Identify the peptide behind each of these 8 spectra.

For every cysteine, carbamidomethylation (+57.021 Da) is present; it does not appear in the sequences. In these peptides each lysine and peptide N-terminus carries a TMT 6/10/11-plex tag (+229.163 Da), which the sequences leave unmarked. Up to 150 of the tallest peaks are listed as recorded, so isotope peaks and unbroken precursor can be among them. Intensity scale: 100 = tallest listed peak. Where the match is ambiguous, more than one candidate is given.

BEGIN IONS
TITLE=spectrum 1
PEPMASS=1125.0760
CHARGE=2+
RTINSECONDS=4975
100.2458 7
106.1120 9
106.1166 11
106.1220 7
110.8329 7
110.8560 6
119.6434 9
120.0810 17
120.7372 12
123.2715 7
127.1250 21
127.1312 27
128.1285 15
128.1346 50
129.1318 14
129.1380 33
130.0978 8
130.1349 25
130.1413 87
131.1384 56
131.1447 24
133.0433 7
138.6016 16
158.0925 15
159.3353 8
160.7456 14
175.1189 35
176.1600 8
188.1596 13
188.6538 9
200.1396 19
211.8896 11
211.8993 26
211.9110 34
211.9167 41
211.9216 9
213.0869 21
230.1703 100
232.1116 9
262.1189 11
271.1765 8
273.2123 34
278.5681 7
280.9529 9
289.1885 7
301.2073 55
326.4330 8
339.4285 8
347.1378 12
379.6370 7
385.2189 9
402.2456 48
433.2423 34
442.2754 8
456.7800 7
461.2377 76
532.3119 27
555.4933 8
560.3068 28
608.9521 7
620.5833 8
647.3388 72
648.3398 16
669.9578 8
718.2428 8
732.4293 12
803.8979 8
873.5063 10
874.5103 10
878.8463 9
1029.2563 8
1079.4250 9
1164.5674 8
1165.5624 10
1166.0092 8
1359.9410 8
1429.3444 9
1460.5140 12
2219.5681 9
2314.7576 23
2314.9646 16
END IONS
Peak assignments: 175.1189 is y1, 402.2456 is y3, 1164.5674 is y10, 301.2073 is b1, 461.2377 is b2, 560.3068 is b3, 647.3388 is b4, 873.5063 is b6, 158.0925 is y1-NH3, 271.1765 is y2-NH3, 385.2189 is y3-NH3, 273.2123 is a1, 433.2423 is a2, 532.3119 is a3, 213.0869 is internal PD, 262.1189 is internal FN, 347.1378 is internal CVS, 120.0810 is imm(F), 133.0433 is imm(C(cam)), 230.1703 is intact tag, 127.1250 is reporter, 127.1312 is reporter, 128.1285 is reporter, 128.1346 is reporter, 129.1318 is reporter, 129.1380 is reporter, 130.1349 is reporter, 130.1413 is reporter, 131.1384 is reporter, 131.1447 is reporter, 648.3398 is b4 iso1, 874.5103 is b6 iso1, 1165.5624 is y10 iso1
Leading candidate: ACVSILPDEGTFNVDNIR
ID confidence: fairly confident
Modifications: only the fixed ones
Intensity explained: 66%
Protein match: T-complex protein 1 subunit theta (CCT8, Q7K3J0)

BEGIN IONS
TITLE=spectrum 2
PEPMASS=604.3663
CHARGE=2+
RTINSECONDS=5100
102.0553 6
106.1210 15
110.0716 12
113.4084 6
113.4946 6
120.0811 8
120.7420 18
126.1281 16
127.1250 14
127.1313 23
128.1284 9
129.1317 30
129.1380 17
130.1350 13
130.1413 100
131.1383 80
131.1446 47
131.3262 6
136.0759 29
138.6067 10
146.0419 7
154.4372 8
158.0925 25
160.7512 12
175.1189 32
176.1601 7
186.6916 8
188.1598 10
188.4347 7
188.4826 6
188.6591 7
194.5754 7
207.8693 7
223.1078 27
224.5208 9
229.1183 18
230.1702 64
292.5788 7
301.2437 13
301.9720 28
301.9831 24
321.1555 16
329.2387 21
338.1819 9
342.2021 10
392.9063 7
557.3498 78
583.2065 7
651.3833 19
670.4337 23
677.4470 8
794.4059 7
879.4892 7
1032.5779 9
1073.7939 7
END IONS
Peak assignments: 175.1189 is y1, 338.1819 is y2, 651.3833 is y5, 879.4892 is y7, 329.2387 is b1, 557.3498 is b3, 670.4337 is b4, 158.0925 is y1-NH3, 321.1555 is y2-NH3, 301.2437 is a1, 229.1183 is internal LD, 342.2021 is internal LDI, 136.0759 is imm(Y), 230.1702 is intact tag, 126.1281 is reporter, 127.1250 is reporter, 127.1313 is reporter, 128.1284 is reporter, 129.1317 is reporter, 129.1380 is reporter, 130.1350 is reporter, 130.1413 is reporter, 131.1383 is reporter, 131.1446 is reporter
Leading candidate: VLDIISYR
ID confidence: confident
Modifications: only the fixed ones
Intensity explained: 70%
Protein match: 26S proteasome non-ATPase regulatory subunit 5 (CG12096, Q9VYG1)

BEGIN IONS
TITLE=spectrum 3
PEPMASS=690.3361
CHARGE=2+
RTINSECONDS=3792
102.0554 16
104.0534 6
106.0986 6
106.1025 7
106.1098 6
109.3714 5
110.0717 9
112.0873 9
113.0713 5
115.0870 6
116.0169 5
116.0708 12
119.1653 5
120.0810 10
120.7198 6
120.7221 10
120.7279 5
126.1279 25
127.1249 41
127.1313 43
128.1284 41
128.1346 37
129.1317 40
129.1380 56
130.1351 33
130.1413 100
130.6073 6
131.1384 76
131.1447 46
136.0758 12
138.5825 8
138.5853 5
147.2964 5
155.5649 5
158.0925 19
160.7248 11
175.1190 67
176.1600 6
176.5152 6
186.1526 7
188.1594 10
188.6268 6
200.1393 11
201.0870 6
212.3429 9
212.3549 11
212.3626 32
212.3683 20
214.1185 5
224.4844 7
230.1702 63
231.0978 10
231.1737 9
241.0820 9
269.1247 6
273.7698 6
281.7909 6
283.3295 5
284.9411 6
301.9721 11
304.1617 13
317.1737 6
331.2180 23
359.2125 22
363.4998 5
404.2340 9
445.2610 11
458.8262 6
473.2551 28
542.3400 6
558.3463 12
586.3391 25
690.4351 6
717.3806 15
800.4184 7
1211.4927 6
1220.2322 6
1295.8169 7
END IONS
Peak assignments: 175.1190 is y1, 304.1617 is y2, 359.2125 is b1, 473.2551 is b2, 586.3391 is b3, 717.3806 is b4, 158.0925 is y1-NH3, 800.4184 is b5-H2O, 331.2180 is a1, 445.2610 is a2, 558.3463 is a3, 102.0554 is imm(E), 104.0534 is imm(M), 112.0873 is imm(R-NH3), 230.1702 is intact tag, 126.1279 is reporter, 127.1249 is reporter, 127.1313 is reporter, 128.1284 is reporter, 128.1346 is reporter, 129.1317 is reporter, 129.1380 is reporter, 130.1351 is reporter, 130.1413 is reporter, 131.1384 is reporter, 131.1447 is reporter, 231.1737 is intact tag iso1
Leading candidate: ENLMTEEER
ID confidence: confident
Modifications: only the fixed ones
Intensity explained: 69%

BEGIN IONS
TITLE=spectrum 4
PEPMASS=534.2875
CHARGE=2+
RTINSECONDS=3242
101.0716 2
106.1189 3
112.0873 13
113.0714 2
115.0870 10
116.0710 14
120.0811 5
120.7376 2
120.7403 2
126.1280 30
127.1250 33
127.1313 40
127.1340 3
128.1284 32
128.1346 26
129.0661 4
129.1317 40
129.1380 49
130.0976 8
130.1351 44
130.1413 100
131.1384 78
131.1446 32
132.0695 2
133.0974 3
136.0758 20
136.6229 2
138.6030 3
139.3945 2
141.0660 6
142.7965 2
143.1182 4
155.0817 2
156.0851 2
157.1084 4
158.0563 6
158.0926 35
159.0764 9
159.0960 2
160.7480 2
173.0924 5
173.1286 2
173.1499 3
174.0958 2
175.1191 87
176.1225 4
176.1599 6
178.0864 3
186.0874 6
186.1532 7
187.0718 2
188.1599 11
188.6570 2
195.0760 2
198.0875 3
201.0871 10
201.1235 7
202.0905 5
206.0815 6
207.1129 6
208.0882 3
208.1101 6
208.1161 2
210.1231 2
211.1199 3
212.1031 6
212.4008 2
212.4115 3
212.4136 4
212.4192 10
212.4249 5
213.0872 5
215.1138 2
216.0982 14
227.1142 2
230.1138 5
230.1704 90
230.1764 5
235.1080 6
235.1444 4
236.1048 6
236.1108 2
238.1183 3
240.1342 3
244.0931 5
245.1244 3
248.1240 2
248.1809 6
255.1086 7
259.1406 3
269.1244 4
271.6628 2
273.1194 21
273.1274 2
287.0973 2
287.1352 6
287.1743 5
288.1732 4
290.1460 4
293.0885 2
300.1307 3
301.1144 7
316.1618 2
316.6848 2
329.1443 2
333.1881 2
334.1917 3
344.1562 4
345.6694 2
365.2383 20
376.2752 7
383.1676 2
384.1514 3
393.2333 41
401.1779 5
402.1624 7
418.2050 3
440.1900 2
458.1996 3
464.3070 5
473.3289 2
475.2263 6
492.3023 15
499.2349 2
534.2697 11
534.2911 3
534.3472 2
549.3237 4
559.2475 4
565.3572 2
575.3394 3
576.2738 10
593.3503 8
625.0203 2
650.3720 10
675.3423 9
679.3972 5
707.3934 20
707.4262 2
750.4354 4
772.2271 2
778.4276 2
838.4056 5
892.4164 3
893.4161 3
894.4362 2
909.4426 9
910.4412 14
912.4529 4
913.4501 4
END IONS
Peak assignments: 175.1191 is y1, 290.1460 is y2, 418.2050 is y4, 475.2263 is y5, 238.1183 is y5 2+, 576.2738 is y6, 675.3423 is y7, 393.2333 is b1, 492.3023 is b2, 593.3503 is b3, 650.3720 is b4, 707.3934 is b5, 778.4276 is b6, 157.1084 is y1-H2O, 158.0926 is y1-NH3, 273.1194 is y2-NH3, 344.1562 is y3-NH3, 401.1779 is y4-NH3, 458.1996 is y5-NH3, 559.2475 is y6-NH3, 575.3394 is b3-H2O, 365.2383 is a1, 464.3070 is a2, 565.3572 is a3, 679.3972 is a5, 750.4354 is a6, 534.2911 is prec 2+, 101.0716 is internal GA-CO, 129.0661 is internal GA, 141.0660 is internal TG-H2O, 159.0764 is internal TG, 173.1286 is internal VT-CO, 186.0874 is internal GGA, 187.0718 is internal AD, 198.0875 is internal TGG-H2O, 201.1235 is internal VT, 216.0982 is internal TGG, 244.0931 is internal GAD, 287.1352 is internal TGGA, 301.1144 is internal GGAD, 112.0873 is imm(R-NH3), 136.0758 is imm(Y), 230.1704 is intact tag, 126.1280 is reporter, 127.1250 is reporter, 127.1313 is reporter, 127.1340 is reporter, 128.1284 is reporter, 128.1346 is reporter, 129.1317 is reporter, 129.1380 is reporter, 130.1351 is reporter, 130.1413 is reporter, 131.1384 is reporter, 131.1446 is reporter, 159.0960 is y1-NH3 iso1, 176.1225 is y1 iso1
Leading candidate: YVTGGADR
ID confidence: confident
Modifications: only the fixed ones
Intensity explained: 73%
Protein match: Phospholipase A2 activating protein homolog (Plap, Q9GUB1)

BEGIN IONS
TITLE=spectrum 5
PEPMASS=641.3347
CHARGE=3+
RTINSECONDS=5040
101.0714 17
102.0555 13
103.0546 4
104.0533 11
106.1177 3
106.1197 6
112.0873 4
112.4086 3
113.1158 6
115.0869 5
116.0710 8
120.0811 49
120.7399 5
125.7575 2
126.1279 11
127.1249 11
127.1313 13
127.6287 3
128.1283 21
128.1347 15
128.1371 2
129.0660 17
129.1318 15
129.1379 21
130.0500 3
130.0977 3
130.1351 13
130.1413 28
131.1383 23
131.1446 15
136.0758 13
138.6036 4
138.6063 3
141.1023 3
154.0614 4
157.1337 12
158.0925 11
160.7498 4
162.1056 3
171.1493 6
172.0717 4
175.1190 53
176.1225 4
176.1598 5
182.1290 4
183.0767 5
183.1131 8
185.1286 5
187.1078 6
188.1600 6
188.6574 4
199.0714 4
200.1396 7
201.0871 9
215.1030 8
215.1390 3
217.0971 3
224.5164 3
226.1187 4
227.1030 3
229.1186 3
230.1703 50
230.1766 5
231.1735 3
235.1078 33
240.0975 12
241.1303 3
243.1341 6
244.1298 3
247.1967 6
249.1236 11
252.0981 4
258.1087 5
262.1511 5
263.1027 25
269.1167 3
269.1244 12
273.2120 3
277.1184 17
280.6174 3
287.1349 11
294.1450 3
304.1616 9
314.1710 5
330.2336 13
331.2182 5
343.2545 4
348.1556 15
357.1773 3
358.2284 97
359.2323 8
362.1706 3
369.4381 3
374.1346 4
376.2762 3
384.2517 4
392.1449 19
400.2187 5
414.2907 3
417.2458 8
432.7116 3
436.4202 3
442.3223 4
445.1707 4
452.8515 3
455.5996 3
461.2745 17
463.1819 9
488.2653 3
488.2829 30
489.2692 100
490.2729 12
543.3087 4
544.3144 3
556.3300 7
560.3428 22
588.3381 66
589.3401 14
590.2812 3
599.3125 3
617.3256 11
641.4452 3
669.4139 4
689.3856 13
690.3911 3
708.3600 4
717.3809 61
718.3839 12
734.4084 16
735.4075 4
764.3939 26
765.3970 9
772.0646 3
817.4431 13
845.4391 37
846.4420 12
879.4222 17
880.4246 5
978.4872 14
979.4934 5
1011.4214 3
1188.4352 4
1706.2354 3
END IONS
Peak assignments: 175.1190 is y1, 304.1616 is y2, 417.2458 is y3, 488.2829 is y4, 617.3256 is y5, 764.3939 is y6, 879.4222 is y7, 978.4872 is y8, 358.2284 is b1, 489.2692 is b2, 588.3381 is b3, 717.3809 is b4, 845.4391 is b5, 158.0925 is y1-NH3, 287.1349 is y2-NH3, 400.2187 is y3-NH3, 599.3125 is y5-H2O, 708.3600 is y12-H2O 2+, 330.2336 is a1, 461.2745 is a2, 560.3428 is a3, 689.3856 is a4, 817.4431 is a5, 157.1337 is internal AI-CO, 183.0767 is internal EA-H2O, 185.1286 is internal AI, 187.1078 is internal VD-CO, 201.0871 is internal EA, 215.1030 is internal VD, 215.1390 is internal IE-CO, 229.1186 is internal VE, 235.1078 is internal DF-CO, 240.0975 is internal EQ-H2O, 243.1341 is internal IE, 249.1236 is internal FE-CO, 258.1087 is internal EQ, 263.1027 is internal DF, 277.1184 is internal FE, 314.1710 is internal VVD, 348.1556 is internal FEA, 357.1773 is internal VEQ, 362.1706 is internal VDF, 374.1346 is internal DFE-H2O, 392.1449 is internal DFE, 463.1819 is internal DFEA, 101.0714 is imm(Q), 102.0555 is imm(E), 104.0533 is imm(M), 112.0873 is imm(R-NH3), 120.0811 is imm(F), 230.1703 is intact tag, 126.1279 is reporter, 127.1249 is reporter, 127.1313 is reporter, 128.1283 is reporter, 128.1347 is reporter, 128.1371 is reporter, 129.1318 is reporter, 129.1379 is reporter, 130.1351 is reporter, 130.1413 is reporter, 131.1383 is reporter, 131.1446 is reporter, 176.1225 is y1 iso1, 231.1735 is intact tag iso1, 359.2323 is b1 iso1, 490.2729 is b2 iso1, 589.3401 is b3 iso1, 690.3911 is a4 iso1, 718.3839 is b4 iso1, 765.3970 is y6 iso1, 846.4420 is b5 iso1, 880.4246 is y7 iso1, 979.4934 is y8 iso1
Leading candidate: QMVEQVVDFEAIER
ID confidence: confident
Modifications: only the fixed ones
Intensity explained: 80%

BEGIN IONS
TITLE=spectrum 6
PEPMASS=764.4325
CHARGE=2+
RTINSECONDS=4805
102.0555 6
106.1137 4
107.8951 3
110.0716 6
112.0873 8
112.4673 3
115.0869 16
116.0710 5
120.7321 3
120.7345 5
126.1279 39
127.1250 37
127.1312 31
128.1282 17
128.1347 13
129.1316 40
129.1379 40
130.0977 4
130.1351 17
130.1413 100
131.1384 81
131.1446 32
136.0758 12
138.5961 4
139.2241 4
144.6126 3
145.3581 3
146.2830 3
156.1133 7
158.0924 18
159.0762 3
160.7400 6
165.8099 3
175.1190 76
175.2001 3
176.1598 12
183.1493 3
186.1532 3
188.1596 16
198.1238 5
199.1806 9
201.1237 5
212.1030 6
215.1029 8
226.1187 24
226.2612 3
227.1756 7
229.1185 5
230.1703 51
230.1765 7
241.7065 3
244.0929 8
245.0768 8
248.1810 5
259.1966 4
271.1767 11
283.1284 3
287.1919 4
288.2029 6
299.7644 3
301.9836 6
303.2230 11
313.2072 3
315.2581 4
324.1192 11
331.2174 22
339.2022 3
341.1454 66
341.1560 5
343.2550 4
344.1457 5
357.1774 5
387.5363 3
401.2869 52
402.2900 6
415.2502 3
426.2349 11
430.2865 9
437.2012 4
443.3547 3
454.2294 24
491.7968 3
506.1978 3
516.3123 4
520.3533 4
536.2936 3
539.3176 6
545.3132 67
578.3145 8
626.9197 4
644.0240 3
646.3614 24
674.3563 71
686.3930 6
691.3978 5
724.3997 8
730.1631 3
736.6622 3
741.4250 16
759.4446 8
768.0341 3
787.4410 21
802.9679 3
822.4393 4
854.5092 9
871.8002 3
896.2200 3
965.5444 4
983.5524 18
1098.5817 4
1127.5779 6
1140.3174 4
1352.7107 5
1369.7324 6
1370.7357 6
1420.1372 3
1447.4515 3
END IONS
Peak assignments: 175.1190 is y1, 288.2029 is y2, 401.2869 is y3, 516.3123 is y4, 741.4250 is y6, 854.5092 is y7, 983.5524 is y8, 1098.5817 is y9, 331.2174 is b1, 430.2865 is b2, 545.3132 is b3, 674.3563 is b4, 787.4410 is b5, 1127.5779 is b8, 158.0924 is y1-NH3, 271.1767 is y2-NH3, 724.3997 is y6-NH3, 965.5444 is y8-H2O, 303.2230 is a1, 646.3614 is a4, 759.4446 is a5, 198.1238 is internal PQ-CO, 199.1806 is internal LL-CO, 201.1237 is internal DL-CO, 215.1029 is internal VD, 226.1187 is internal PQ, 227.1756 is internal LL, 229.1185 is internal DL, 244.0929 is internal QD, 245.0768 is internal DE, 339.2022 is internal IPQ, 341.1454 is internal PQD, 344.1457 is internal VDE, 357.1774 is internal QDL, 454.2294 is internal IPQD, 102.0555 is imm(E), 112.0873 is imm(R-NH3), 230.1703 is intact tag, 126.1279 is reporter, 127.1250 is reporter, 127.1312 is reporter, 128.1282 is reporter, 128.1347 is reporter, 129.1316 is reporter, 129.1379 is reporter, 130.1351 is reporter, 130.1413 is reporter, 131.1384 is reporter, 131.1446 is reporter, 402.2900 is y3 iso1
Leading candidate: TVDEIPQDLLR
ID confidence: confident
Modifications: only the fixed ones
Intensity explained: 78%
Protein match: DNA replication licensing factor Mcm2 (Mcm2, P49735)

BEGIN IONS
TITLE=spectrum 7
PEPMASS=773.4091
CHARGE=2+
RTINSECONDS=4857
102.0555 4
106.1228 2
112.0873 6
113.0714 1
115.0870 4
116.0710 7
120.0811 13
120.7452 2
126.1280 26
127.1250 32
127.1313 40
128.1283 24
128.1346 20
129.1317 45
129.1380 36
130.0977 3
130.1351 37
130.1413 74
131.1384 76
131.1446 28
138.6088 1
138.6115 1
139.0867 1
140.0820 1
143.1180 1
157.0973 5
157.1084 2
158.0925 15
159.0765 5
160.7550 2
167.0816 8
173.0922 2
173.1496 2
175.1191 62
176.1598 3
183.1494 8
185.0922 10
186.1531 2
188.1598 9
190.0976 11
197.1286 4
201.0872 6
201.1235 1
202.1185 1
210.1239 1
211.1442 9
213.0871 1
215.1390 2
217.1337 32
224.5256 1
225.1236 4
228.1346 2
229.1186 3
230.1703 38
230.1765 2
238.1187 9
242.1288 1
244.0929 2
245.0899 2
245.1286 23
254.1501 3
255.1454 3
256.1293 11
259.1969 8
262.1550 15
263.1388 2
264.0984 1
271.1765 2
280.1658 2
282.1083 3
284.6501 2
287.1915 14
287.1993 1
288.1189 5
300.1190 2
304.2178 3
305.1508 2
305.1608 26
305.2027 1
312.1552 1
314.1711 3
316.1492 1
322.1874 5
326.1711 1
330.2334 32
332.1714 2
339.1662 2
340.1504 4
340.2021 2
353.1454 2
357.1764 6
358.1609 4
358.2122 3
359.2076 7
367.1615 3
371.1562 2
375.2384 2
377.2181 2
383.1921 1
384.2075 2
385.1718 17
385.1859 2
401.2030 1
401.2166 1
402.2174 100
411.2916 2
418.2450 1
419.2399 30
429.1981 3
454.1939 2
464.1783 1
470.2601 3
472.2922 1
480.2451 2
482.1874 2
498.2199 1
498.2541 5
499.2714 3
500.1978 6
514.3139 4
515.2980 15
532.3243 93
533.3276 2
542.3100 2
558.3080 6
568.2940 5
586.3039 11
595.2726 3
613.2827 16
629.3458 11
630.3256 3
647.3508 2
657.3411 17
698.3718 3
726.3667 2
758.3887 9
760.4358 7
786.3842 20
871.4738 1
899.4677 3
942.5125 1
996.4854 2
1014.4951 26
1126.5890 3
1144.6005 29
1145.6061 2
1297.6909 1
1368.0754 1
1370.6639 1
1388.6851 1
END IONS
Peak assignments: 175.1191 is y1, 322.1874 is y2, 419.2399 is y3, 532.3243 is y4, 647.3508 is y5, 760.4358 is y6, 1144.6005 is y10, 287.1915 is b1, 402.2174 is b2, 499.2714 is b3, 586.3039 is b4, 657.3411 is b5, 786.3842 is b6, 899.4677 is b7, 1014.4951 is b8, 157.1084 is y1-H2O, 158.0925 is y1-NH3, 305.1608 is y2-NH3, 514.3139 is y4-H2O, 515.2980 is y4-NH3, 629.3458 is y5-H2O, 871.4738 is y7-H2O, 942.5125 is y8-H2O, 1126.5890 is y10-H2O, 384.2075 is b2-H2O, 568.2940 is b4-H2O, 996.4854 is b8-H2O, 259.1969 is a1, 558.3080 is a4, 758.3887 is a6, 157.0973 is internal PS-CO, 159.0765 is internal SA, 167.0816 is internal PS-H2O, 173.0922 is internal AE-CO, 183.1494 is internal LP-CO, 185.0922 is internal PS, 201.0872 is internal AE, 201.1235 is internal LD-CO, 211.1442 is internal LP, 213.0871 is internal DP, 217.1337 is internal PF-CO, 229.1186 is internal LD, 238.1187 is internal PSA-H2O, 245.1286 is internal PF, 256.1293 is internal PSA, 282.1083 is internal DPS-H2O, 288.1189 is internal SAE, 300.1190 is internal DPS, 314.1711 is internal AEL, 326.1711 is internal DLP, 340.1504 is internal ELD-H2O, 358.1609 is internal ELD, 358.2122 is internal LPF, 371.1562 is internal DPSA, 385.1718 is internal PSAE, 401.2030 is internal SAEL, 429.1981 is internal AELD, 498.2541 is internal PSAEL, 613.2827 is internal PSAELD, 102.0555 is imm(E), 112.0873 is imm(R-NH3), 120.0811 is imm(F), 230.1703 is intact tag, 126.1280 is reporter, 127.1250 is reporter, 127.1313 is reporter, 128.1283 is reporter, 128.1346 is reporter, 129.1317 is reporter, 129.1380 is reporter, 130.1351 is reporter, 130.1413 is reporter, 131.1384 is reporter, 131.1446 is reporter, 533.3276 is y4 iso1, 1145.6061 is y10 iso1
Leading candidate: GDPSAELDLPFR
ID confidence: confident
Modifications: only the fixed ones
Intensity explained: 85%
Protein match: ATP-dependent chromatin assembly factor large subunit (Acf, Q9V9T4)

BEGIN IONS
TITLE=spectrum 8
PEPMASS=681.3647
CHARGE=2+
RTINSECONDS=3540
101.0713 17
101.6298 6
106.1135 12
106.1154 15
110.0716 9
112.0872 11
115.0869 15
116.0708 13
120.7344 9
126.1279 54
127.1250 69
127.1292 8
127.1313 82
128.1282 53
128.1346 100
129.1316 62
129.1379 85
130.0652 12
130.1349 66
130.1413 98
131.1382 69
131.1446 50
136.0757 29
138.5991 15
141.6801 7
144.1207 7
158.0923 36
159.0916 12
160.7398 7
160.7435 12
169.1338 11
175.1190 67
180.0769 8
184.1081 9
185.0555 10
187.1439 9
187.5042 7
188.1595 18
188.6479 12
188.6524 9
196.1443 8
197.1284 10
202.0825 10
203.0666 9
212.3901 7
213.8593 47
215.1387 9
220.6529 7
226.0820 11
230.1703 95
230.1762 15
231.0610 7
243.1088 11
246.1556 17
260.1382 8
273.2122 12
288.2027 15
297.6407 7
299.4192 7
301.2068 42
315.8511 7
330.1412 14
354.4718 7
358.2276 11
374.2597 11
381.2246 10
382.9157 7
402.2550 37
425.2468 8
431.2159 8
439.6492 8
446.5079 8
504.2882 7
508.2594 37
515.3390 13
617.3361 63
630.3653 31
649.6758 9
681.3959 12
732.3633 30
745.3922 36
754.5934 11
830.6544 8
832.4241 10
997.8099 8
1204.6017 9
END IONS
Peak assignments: 175.1190 is y1, 288.2027 is y2, 617.3361 is y5, 732.3633 is y6, 301.2068 is b1, 402.2550 is b2, 515.3390 is b3, 630.3653 is b4, 745.3922 is b5, 832.4241 is b6, 158.0923 is y1-NH3, 273.2122 is a1, 374.2597 is a2, 330.1412 is internal SNQ, 101.0713 is imm(Q), 112.0872 is imm(R-NH3), 230.1703 is intact tag, 126.1279 is reporter, 127.1250 is reporter, 127.1292 is reporter, 127.1313 is reporter, 128.1282 is reporter, 128.1346 is reporter, 129.1316 is reporter, 129.1379 is reporter, 130.1349 is reporter, 130.1413 is reporter, 131.1382 is reporter, 131.1446 is reporter
Leading candidate: ATIDDSNQLR
ID confidence: confident
Modifications: only the fixed ones
Intensity explained: 68%
Protein match: RNA polymerase II-associated protein 3 (spag, Q86PC1)

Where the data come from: The sample under study is from Drosophila melanogaster. EdU pulse (about 10 min) or thymidine chase (30 min), formaldehyde fixation, click biotinylation, streptavidin capture; trypsin digestion, TMT10plex labelling, MudPIT LC-MS/MS on Exploris 480 (embryos) or Q Exactive HF (S2 cells), Proteome Discoverer search results. The sample: material: whole embryos; time: 3-5 h after egg laying (post-MZT); extract: iPOND streptavidin pull-down of EdU-labelled nascent chromatin; multiplexed conditions: EdU pulse and thymidine chase replicates. Proteolysis was carried out with trypsin. The technique used to fragment the peptides was HCD.